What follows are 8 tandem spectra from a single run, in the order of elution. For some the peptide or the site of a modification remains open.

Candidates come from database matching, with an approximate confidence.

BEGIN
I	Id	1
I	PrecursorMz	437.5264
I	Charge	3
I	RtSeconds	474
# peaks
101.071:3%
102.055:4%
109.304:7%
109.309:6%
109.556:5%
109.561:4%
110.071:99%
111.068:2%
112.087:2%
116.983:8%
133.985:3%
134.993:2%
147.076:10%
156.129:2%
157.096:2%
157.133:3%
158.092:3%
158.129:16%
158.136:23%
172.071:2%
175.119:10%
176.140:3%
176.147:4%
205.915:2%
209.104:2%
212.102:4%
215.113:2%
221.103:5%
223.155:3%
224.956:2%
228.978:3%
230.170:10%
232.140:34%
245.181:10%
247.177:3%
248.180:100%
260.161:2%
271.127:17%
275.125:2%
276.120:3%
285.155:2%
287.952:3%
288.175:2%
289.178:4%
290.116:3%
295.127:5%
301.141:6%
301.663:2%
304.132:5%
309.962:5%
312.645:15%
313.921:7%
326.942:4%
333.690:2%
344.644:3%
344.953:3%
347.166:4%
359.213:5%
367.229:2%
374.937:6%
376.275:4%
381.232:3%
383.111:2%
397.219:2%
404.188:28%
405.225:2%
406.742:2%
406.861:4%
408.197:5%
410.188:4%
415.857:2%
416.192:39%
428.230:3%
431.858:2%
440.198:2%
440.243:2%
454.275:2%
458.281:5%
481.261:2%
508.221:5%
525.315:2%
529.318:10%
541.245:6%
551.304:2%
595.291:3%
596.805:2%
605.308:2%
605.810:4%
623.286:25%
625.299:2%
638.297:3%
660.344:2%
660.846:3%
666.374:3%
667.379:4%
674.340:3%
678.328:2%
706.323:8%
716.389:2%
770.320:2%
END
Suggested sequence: no peptide assigned
Precursor neutral mass: 1309.557 Da

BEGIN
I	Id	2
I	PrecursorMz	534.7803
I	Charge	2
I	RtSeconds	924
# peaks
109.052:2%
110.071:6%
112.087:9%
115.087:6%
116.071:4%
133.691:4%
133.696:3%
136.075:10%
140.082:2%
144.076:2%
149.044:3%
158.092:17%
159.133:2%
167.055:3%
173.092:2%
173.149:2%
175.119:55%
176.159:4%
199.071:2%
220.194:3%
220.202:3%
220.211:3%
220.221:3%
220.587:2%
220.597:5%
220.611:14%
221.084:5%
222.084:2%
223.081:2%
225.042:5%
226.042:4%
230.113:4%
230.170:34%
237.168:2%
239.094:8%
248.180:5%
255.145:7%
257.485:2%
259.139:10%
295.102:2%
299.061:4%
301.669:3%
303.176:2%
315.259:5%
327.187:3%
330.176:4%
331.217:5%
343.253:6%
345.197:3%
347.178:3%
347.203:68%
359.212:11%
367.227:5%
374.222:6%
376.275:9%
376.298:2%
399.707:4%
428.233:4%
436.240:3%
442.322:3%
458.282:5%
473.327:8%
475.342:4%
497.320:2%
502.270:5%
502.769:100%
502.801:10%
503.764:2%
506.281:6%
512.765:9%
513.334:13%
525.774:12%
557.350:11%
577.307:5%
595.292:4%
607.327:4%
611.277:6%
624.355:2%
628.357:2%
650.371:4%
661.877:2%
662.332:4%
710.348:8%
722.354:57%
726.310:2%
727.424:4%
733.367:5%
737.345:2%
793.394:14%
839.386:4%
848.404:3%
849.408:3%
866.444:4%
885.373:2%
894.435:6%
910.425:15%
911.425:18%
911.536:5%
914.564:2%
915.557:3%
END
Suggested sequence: [+229.1629]-EFTDATR
P(correct): 50%
Next best: none
Precursor neutral mass: 1067.546 Da
Peak annotations:
mz,ion
112.087,imm R-NH3
158.092,y(1)-NH3
175.119,y(1)
230.170,whole tag
259.139,y(2)-NH3
330.176,y(3)-NH3
331.217,a(1)
347.203,y(3)
359.212,b(1)
506.281,b(2)
525.774,p-H2O++
607.327,b(3)
710.348,y(6)
722.354,b(4)
793.394,b(5)
866.444,a(6)
894.435,b(6)

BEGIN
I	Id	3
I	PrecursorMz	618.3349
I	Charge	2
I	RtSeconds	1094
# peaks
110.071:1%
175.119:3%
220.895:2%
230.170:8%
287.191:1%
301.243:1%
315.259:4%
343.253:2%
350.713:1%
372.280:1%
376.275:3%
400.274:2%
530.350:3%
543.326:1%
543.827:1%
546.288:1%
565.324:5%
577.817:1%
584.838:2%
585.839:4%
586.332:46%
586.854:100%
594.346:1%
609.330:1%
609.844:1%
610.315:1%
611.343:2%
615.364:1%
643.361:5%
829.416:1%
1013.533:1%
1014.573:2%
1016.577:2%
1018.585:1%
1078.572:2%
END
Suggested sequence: [+229.1629]-IM[+15.9949]ESLQNR
P(correct): 25%
Next best: none
Precursor neutral mass: 1234.655 Da
Peak annotations:
mz,ion
175.119,y(1)
230.170,whole tag
315.259,a(1)
343.253,b(1)
586.332,p-CH4SO++
609.330,p-H2O++
829.416,y(7)-CH4SO

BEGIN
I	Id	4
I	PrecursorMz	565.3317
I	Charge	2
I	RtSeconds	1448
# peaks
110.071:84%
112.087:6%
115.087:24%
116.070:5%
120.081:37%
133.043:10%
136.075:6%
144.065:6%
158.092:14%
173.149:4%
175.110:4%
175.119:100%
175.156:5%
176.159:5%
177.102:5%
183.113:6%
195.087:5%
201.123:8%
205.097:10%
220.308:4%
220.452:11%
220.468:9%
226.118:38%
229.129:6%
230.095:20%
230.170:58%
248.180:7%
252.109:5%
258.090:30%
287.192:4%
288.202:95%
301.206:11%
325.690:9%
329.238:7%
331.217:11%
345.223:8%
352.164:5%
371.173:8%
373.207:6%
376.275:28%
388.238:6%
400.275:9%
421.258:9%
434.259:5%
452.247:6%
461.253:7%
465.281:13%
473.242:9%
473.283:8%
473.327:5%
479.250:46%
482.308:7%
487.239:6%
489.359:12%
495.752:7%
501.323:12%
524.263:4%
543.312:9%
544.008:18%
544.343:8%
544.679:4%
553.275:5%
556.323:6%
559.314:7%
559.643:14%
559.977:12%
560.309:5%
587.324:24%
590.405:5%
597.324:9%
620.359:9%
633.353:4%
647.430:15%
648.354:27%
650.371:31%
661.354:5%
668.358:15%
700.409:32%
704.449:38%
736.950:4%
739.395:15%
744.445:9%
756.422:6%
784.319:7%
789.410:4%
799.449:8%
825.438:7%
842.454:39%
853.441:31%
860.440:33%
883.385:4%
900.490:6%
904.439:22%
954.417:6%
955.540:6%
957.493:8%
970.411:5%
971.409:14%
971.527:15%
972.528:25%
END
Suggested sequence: [+229.1629]-TGPYPPIR
P(correct): 50%
Next best: none
Precursor neutral mass: 1128.649 Da
Peak annotations:
mz,ion
112.087,imm R-NH3
136.075,imm Y
158.092,y(1)-NH3
175.119,y(1)
230.170,whole tag
288.202,y(2)
331.217,b(1)
388.238,b(2)
465.281,y(4)-NH3
482.308,y(4)
556.323,p-H2O++
620.359,a(4)
648.354,b(4)
799.449,y(7)
842.454,b(6)
955.540,b(7)

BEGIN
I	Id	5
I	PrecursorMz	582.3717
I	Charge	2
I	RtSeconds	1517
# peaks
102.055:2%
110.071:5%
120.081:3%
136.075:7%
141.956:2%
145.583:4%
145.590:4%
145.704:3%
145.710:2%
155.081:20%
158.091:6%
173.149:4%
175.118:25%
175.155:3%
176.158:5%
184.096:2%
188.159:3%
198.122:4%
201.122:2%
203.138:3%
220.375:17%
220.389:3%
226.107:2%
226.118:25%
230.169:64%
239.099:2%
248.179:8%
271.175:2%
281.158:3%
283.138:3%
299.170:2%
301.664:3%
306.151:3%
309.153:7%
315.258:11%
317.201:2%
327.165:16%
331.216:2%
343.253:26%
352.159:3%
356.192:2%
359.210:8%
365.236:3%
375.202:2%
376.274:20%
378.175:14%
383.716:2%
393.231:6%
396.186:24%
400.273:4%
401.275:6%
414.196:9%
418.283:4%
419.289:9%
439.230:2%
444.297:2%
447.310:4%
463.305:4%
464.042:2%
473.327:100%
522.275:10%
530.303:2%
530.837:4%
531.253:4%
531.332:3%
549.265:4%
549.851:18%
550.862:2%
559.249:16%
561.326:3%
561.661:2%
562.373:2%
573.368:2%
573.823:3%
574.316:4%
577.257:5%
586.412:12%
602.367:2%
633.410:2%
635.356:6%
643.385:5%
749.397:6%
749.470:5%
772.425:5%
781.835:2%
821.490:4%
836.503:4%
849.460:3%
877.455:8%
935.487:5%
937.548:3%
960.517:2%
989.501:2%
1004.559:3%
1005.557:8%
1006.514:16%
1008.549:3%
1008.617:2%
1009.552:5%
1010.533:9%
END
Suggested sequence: [+229.1629]-LTSAVSK[+229.1629]
P(correct): 80%
Next best: none
Precursor neutral mass: 1162.729 Da
Peak annotations:
mz,ion
230.169,whole tag
315.258,a(1)
343.253,b(1)
376.274,y(1)
444.297,b(2)
463.305,y(2)
531.332,b(3)
562.373,y(3)
573.368,p-H2O++
602.367,b(4)
633.410,y(4)
821.490,y(6)

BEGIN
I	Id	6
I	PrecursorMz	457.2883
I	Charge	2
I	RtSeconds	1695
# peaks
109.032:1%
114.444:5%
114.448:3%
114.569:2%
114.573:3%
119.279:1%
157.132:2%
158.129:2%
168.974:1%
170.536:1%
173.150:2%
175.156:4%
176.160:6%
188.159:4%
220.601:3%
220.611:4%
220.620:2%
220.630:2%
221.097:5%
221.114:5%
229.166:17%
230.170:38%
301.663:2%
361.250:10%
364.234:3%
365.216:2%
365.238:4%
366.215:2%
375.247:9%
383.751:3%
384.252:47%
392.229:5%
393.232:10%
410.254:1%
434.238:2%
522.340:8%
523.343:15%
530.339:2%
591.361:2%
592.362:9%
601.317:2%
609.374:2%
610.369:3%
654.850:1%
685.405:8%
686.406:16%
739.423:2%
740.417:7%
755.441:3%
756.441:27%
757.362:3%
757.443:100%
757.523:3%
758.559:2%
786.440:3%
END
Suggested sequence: no reliable match
Precursor neutral mass: 912.562 Da

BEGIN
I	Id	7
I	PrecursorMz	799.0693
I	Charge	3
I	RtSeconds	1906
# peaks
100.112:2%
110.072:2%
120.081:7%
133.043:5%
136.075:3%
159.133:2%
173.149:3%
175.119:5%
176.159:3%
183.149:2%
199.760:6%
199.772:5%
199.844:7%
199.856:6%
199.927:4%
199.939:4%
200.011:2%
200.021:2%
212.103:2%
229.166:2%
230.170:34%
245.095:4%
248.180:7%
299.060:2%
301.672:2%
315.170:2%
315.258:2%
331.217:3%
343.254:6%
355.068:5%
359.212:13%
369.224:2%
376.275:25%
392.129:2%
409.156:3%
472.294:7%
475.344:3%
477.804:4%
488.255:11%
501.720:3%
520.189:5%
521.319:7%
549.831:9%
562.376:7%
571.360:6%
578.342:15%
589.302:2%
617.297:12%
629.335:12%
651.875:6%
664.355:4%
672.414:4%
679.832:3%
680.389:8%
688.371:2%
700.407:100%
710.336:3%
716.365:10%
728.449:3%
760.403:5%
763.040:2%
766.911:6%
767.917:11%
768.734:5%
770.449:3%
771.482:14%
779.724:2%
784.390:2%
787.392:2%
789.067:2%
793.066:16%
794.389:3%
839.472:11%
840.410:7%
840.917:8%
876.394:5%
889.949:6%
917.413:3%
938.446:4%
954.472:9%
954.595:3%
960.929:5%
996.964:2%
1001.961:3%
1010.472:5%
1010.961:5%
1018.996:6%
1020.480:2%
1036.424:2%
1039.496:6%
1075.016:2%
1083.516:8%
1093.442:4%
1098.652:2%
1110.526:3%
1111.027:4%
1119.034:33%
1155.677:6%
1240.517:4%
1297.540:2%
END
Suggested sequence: no reliable match
Precursor neutral mass: 2394.186 Da

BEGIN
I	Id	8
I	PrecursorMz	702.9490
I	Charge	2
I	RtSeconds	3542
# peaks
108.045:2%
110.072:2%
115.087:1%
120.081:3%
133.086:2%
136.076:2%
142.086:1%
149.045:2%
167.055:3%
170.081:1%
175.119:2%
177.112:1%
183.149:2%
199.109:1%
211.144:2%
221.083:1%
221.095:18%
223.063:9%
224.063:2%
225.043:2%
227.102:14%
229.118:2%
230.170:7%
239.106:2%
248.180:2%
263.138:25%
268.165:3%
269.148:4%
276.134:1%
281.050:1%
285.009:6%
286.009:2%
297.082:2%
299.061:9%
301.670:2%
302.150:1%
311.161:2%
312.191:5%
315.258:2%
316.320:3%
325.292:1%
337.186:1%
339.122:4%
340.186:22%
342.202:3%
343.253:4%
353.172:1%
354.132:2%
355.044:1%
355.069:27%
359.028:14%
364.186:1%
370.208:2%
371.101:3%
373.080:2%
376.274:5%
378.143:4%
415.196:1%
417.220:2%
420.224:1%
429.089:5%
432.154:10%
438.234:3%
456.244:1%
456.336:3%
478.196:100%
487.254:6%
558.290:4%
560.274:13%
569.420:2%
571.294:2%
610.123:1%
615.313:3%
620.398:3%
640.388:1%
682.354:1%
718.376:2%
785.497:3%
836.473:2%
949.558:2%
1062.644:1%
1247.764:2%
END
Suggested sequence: [+229.1629]-LLLLAEM[+15.9949]K[+229.1629]
P(correct): 40%
Next best: none
Precursor neutral mass: 1403.883 Da
Peak annotations:
mz,ion
230.170,whole tag
315.258,a(1)
343.253,b(1)
376.274,y(1)
456.336,b(2)
569.420,b(3)
836.473,y(5)
949.558,y(6)
1062.644,y(7)

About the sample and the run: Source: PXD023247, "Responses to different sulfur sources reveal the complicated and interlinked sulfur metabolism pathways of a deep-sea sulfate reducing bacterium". Origin (species): Oceanidesulfovibrio marinus. Recorded for this sample: run type: fraction series; strain: CS1; material: cells. Protease used: trypsin. Instrument used: Q Exactive Plus. Fragmentation used: HCD.